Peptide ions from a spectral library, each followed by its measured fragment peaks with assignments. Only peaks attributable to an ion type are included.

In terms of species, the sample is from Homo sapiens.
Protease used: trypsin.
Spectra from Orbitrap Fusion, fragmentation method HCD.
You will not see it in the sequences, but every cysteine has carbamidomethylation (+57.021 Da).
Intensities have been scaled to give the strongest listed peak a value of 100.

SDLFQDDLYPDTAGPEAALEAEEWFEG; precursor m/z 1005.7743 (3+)
120.081 <14> [Imm-F]
136.075 <4> [Imm-Y]
159.092 <20> [Imm-W]
187.071 <42> [y2-H2O]
205.082 <12> [y2]
277.118 <17> [FE internal]
352.150 <25> [y3]
463.194 <6> [EWF internal]
538.227 <9> [y4]
591.279 <6> [b5]
667.273 <5> [y5]
706.307 <5> [b6]
796.312 <6> [y6]
821.332 <5> [b7]
867.355 <10> [y7]
916.406 <6> [b8-H2O]
934.414 <31> [b8]
996.392 <11> [y8]
1079.473 <15> [b9-H2O]
1080.458 <10> [b9-NH3]
1097.478 <100> [b9]
1109.478 <10> [y9]
1180.519 <5> [y10]
1481.638 <5> [b13]
Confidence: 99%